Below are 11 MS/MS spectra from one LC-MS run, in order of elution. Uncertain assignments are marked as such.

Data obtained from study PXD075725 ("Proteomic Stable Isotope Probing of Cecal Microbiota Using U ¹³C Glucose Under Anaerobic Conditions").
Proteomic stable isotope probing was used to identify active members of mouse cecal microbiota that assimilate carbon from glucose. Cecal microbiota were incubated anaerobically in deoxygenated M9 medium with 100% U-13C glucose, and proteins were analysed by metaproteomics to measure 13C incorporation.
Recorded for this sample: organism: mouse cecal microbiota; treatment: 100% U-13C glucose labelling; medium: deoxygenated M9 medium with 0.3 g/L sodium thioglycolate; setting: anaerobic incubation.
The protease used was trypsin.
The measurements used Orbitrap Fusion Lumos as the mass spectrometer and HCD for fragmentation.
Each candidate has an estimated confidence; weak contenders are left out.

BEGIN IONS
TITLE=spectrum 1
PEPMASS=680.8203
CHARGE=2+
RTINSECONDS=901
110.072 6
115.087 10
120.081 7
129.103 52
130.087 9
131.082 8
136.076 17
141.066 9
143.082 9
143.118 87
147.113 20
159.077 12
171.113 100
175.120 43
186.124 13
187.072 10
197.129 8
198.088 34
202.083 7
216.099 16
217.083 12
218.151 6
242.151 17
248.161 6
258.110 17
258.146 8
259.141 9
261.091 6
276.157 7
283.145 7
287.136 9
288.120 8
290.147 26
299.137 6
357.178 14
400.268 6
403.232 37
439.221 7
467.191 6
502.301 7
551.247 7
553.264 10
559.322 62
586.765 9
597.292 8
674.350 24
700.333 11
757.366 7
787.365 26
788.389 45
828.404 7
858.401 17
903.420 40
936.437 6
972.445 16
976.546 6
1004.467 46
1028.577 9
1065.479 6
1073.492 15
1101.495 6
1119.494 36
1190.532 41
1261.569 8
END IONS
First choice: ASGATNASFNYEK picked at isotope +1, good
PTMs: none | Calculated monoisotopic mass: 1358.6103 Da | Observed mass: 1359.626 Da (M+1 peak) | Residues the ladder does not order: A1-S2
Ion assignments: immonium F = 120.081, y1-H2O = 129.103, y1-NH3 = 130.087, a2 = 131.082, immonium Y = 136.076, b2-H2O = 141.066, y1 = 147.113, b2 = 159.077, b3-H2O = 198.088, b3 = 216.099, y2-H2O = 258.146, a4 = 259.141, y2 = 276.157, b4 = 287.136, y3 = 439.221, y4 = 553.264, y5 = 700.333, y6 = 787.365, y7 = 858.401, y8 = 972.445, y9 = 1073.492

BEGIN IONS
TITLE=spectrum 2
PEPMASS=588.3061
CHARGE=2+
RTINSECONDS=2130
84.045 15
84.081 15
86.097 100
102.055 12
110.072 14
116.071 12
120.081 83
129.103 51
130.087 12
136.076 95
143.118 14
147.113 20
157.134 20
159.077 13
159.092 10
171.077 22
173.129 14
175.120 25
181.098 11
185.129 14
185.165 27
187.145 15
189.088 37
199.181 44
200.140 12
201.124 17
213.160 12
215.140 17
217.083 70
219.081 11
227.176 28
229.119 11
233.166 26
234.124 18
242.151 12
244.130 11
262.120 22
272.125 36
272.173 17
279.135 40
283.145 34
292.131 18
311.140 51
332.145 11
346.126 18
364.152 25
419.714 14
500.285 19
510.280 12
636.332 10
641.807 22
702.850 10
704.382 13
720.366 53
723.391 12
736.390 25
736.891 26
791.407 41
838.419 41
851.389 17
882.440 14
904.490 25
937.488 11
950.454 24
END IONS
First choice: N(+0.98)GVLAGYPVER, good
PTMs: deamidation on N1 | Calculated monoisotopic mass: 1174.5982 Da | Error: -0.5 ppm | Observed mass: 1174.598 Da | Residues the ladder does not order: N1-V3, G6-Y7, P8-E10
Ion assignments: immonium E-H2O = 84.045, immonium L/I = 86.097, immonium E = 102.055, immonium Y = 136.076, y1 = 175.120, int(LAG) = 242.151, a3 = 244.130, b3 = 272.125, int(AGY) = 292.131, y4 = 500.285, y6 = 720.366, y7 = 791.407, y8 = 904.490

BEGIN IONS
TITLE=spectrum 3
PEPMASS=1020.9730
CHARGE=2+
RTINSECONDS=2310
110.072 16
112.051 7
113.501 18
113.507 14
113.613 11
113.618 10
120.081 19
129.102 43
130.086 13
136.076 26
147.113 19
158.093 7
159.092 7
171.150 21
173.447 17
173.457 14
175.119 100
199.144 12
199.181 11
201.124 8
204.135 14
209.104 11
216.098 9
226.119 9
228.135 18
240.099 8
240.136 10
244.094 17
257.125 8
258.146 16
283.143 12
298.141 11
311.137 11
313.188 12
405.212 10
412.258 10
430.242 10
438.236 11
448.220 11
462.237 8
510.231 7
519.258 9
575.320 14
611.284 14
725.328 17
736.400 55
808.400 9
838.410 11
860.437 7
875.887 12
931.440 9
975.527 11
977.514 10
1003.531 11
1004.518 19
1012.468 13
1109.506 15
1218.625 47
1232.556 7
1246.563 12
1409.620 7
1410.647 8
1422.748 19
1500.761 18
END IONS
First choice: FGVQGAAYHWDANNAYQK picked at isotope +1, good
PTMs: none | Calculated monoisotopic mass: 2038.9286 Da | Observed mass: 2039.931 Da (M+1 peak) | Residues the ladder does not order: F1-A7, W10-D11, A12-A15, Y16-Q17
Ion assignments: immonium H = 110.072, immonium F = 120.081, y1-H2O = 129.102, y1-NH3 = 130.086, immonium Y = 136.076, y1 = 147.113, immonium W = 159.092, y2-NH3 = 258.146, y3 = 438.236, y7 = 808.400, b9 = 931.440, y9 = 1109.506, b11 = 1232.556, y10 = 1246.563, y11 = 1409.620

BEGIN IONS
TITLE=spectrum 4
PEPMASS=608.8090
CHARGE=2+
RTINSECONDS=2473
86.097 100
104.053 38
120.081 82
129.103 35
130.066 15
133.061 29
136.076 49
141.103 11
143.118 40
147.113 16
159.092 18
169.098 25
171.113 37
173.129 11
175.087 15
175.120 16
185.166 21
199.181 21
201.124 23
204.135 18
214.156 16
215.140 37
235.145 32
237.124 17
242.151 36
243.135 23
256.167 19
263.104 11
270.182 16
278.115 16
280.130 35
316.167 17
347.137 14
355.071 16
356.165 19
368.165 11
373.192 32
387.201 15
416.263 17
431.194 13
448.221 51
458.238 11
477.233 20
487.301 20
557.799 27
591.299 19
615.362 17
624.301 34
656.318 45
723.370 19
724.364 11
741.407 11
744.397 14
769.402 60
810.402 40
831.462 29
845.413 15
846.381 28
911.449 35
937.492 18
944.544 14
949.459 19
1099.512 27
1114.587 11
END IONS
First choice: AVHGGYAIPAFN, good
PTMs: none | Calculated monoisotopic mass: 1215.6037 Da | Error: -0.2 ppm | Observed mass: 1215.603 Da | Residues the ladder does not order: A1-V2, H3-A7, P9-A10
Ion assignments: immonium L/I = 86.097, immonium F = 120.081, y1 = 133.061, immonium Y = 136.076, a2 = 143.118, b2 = 171.113, y2-NH3 = 263.104, int(GGY) = 278.115, y2 = 280.130, int(PAF) = 316.167, y4-NH3 = 431.194, y4 = 448.221, b7 = 656.318, a8 = 741.407, b8 = 769.402, b10 = 937.492

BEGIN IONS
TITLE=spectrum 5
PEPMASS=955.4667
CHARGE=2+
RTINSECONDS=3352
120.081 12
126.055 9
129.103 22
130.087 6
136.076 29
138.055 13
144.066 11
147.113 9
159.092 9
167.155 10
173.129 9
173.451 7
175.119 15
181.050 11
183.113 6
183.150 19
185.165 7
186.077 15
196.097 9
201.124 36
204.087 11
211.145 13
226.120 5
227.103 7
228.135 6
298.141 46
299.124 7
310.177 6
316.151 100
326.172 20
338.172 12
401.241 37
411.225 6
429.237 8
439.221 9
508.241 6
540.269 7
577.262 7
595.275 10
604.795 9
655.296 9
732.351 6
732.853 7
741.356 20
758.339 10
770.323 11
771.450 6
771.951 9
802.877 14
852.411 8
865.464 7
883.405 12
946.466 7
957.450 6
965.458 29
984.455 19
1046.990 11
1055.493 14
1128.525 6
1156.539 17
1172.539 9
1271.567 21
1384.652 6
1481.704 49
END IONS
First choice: LSDIPLDTATIDDE(+14.02)SYK, tentative; else LSDIPLDTATIDD(+14.02)ESYK, speculative
Observed mass: 1908.919 Da
Ion assignments (best match): y1-H2O = 129.103, y1-NH3 = 130.087, immonium Y = 136.076, y1 = 147.113, a2 = 173.129, b2-H2O = 183.113, int(IP-CO) = 183.150, b2 = 201.124, int(IP) = 211.145, b3-H2O = 298.141, y2 = 310.177, b3 = 316.151, int(DIP) = 326.172, a4 = 401.241, b4-H2O = 411.225, b4 = 429.237, y4 = 540.269, y5 = 655.296, y13-H2O^2 = 732.351, y13-H2O^2 M+1 = 732.853, y13^2 = 741.356, y6 = 770.323, y7 = 883.405, precursor-H2O^2 = 946.466, y8 = 984.455, y9 = 1055.493, y10 = 1156.539, y11 = 1271.567, y12 = 1384.652, y13 = 1481.704

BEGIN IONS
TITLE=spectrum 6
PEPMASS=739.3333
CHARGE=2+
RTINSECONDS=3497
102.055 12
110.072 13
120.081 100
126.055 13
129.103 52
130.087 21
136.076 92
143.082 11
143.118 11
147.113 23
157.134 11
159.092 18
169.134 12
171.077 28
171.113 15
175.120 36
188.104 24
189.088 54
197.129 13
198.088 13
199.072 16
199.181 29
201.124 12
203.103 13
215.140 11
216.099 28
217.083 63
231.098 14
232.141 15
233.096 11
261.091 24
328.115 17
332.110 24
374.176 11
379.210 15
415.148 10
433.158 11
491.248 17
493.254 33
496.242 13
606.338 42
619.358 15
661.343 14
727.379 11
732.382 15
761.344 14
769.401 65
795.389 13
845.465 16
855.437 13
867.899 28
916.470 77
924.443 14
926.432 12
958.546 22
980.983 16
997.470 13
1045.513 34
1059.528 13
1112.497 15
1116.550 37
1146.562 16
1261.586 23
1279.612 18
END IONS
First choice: NTFDAMDAIDAYK picked at isotope +3, good
PTMs: none | Calculated monoisotopic mass: 1473.6446 Da | Observed mass: 1476.652 Da (M+3 peak) | Residues the ladder does not order: N1-T2, D7-I9, D10-Y12
Ion assignments: immonium F = 120.081, y1-H2O = 129.103, y1-NH3 = 130.087, immonium Y = 136.076, y1 = 147.113, a2 = 188.104, b2-H2O = 198.088, b2-NH3 = 199.072, b2 = 216.099, y4 = 496.242, y7 = 795.389, y8 = 926.432, y9 = 997.470, y10 = 1112.497

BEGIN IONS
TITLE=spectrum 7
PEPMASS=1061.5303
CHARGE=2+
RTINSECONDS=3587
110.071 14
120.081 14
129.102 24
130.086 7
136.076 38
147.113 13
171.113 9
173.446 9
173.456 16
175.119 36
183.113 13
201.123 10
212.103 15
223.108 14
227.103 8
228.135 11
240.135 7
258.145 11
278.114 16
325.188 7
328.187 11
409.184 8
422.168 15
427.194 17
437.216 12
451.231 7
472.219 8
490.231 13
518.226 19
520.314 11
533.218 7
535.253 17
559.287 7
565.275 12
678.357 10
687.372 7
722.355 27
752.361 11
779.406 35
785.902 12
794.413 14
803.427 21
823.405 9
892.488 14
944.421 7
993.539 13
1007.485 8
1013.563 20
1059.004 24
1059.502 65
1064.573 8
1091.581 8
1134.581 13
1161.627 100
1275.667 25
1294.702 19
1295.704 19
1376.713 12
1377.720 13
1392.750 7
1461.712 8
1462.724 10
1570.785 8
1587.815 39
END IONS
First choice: not identified
Observed mass: 2121.046 Da

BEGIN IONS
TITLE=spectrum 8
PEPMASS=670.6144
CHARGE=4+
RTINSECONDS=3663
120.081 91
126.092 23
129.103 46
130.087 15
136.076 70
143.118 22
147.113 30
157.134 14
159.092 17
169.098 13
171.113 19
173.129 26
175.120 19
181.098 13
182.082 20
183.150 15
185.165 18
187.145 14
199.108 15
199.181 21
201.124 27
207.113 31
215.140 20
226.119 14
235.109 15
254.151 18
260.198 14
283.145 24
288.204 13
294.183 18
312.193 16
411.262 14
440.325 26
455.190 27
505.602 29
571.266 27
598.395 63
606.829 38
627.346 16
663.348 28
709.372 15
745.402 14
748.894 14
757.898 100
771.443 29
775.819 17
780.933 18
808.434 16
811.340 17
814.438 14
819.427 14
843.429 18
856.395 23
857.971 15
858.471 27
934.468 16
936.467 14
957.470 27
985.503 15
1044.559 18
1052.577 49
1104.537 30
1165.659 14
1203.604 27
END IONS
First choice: KVVISAPAGNDLPTIVFNTN(+0.98)HETLK, good; else KVVISAPAGNDLPTIVFN(+0.98)TNHETLK, speculative
PTMs: deamidation on N20 | Calculated monoisotopic mass: 2678.4279 Da | Error: +0.2 ppm | Observed mass: 2678.428 Da | Residues the ladder does not order: K1-I4, S5-A6, P7-D11, T14-I15, T19-N20, H21-T23
Ion assignments (best match): immonium F = 120.081, y1-H2O = 129.103, y1-NH3 = 130.087, y1 = 147.113, int(PAG) = 226.119, y2 = 260.198, int(LPT-H2O) = 294.183, int(LPT) = 312.193, int(PTIV) = 411.262, b4 = 440.325, int(PAGND) = 455.190, y13^3 = 505.602, b6 = 598.395, y5 = 627.346, y12^2 = 709.372, y13-H2O^2 = 748.894, y13^2 = 757.898, y14^2 = 814.438, y7 = 843.429, y8 = 957.470, b11 = 1052.577, y9 = 1104.537, b12 = 1165.659, y10 = 1203.604

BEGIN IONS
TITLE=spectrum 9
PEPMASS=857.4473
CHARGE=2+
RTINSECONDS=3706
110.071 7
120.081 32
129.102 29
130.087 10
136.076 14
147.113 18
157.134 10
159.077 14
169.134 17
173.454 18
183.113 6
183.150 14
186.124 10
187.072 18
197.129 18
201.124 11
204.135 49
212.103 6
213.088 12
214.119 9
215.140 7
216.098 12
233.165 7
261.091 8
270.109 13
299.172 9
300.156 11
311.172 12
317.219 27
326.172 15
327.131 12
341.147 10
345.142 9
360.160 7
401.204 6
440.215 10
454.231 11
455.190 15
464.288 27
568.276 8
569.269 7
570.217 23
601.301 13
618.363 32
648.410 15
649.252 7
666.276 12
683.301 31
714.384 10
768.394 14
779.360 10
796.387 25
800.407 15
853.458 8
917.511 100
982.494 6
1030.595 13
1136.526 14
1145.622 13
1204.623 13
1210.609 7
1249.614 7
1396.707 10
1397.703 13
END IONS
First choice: LPDNQDIPGDALFIGK picked at isotope +1, firm
PTMs: none | Calculated monoisotopic mass: 1711.8781 Da | Observed mass: 1712.880 Da (M+1 peak) | Residues the ladder does not order: P2-D3, P8-D10
Ion assignments: immonium F = 120.081, y1-H2O = 129.102, y1-NH3 = 130.087, y1 = 147.113, int(DA-CO) = 159.077, a2 = 183.150, y2-H2O = 186.124, int(DA) = 187.072, y2 = 204.135, int(PD) = 213.088, int(PGD) = 270.109, int(DAL) = 300.156, y3 = 317.219, b3 = 326.172, int(PDN) = 327.131, int(PGDA) = 341.147, b4 = 440.215, int(QDIP) = 454.231, int(PDNQ) = 455.190, y4 = 464.288, b5 = 568.276, int(PDNQD) = 570.217, int(PGDALF) = 601.301, y6 = 648.410, b6-NH3 = 666.276, b6 = 683.301, a7 = 768.394, b7-NH3 = 779.360, b7 = 796.387, y15^2 = 800.407, y9 = 917.511, y10 = 1030.595, b11 = 1136.526, y11 = 1145.622, b12 = 1249.614

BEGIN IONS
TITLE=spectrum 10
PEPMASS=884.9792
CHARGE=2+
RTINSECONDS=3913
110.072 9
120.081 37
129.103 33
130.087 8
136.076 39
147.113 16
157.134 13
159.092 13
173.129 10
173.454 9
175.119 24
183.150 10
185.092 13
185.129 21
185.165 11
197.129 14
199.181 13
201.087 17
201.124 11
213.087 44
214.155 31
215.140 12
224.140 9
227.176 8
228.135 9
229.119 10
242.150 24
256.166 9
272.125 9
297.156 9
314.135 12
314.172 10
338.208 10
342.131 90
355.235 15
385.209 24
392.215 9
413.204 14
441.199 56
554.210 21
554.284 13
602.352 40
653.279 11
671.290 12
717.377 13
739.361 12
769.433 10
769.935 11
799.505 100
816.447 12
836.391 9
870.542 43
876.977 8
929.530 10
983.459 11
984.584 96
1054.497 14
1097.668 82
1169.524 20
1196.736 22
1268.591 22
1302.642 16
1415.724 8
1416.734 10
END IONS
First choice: ETPDEVINAPLTTIVR picked at isotope +1, good
PTMs: none | Calculated monoisotopic mass: 1766.9414 Da | Observed mass: 1767.944 Da (M+1 peak) | Residues the ladder does not order: E1-T2, P3-E5, P10-V15
Ion assignments: y1 = 175.119, b2-H2O = 213.087, int(TPD) = 314.135, int(PDE) = 342.131, int(PDEV) = 441.199, b5-H2O = 554.210, int(PDEVI) = 554.284, b6-H2O = 653.279, b6 = 671.290, y14^2 = 769.433, y14^2 M+1 = 769.935, y7 = 799.505, y8 = 870.542, y9 = 984.584, y10 = 1097.668, y11 = 1196.736

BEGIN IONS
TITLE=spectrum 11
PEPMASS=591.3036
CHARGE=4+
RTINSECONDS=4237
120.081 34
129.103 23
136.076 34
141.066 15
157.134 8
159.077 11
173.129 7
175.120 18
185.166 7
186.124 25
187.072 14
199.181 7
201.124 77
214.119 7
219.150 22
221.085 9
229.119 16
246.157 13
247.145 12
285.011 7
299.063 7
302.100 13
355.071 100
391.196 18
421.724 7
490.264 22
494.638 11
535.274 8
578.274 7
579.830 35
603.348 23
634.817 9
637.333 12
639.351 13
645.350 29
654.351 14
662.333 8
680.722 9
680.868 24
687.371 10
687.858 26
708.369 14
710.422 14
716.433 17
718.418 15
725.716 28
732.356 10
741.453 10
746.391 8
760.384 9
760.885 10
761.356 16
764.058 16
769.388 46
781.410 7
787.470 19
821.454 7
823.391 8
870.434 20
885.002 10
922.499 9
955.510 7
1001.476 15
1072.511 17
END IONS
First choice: ADDVLREAMAMGADKAILVTDR picked at isotope +1, firm
PTMs: none | Calculated monoisotopic mass: 2360.1828 Da | Observed mass: 2361.185 Da (M+1 peak) | Residues the ladder does not order: L5-A8, G12-K15, T20-D21
Ion assignments: a2 = 159.077, y1 = 175.120, b2 = 187.072, b3 = 302.100, y3 = 391.196, y4 = 490.264, y11^2 = 579.830, y5 = 603.348, y12^2 = 645.350, y18^3 = 654.351, y13^2 = 680.868, y19^3 = 687.371, y6 = 716.433, y20^3 = 725.716, y14^2 = 746.391, y21^3 = 764.058, y7 = 787.470, b16^2 = 823.391, b8 = 870.434, b9 = 1001.476, b10 = 1072.511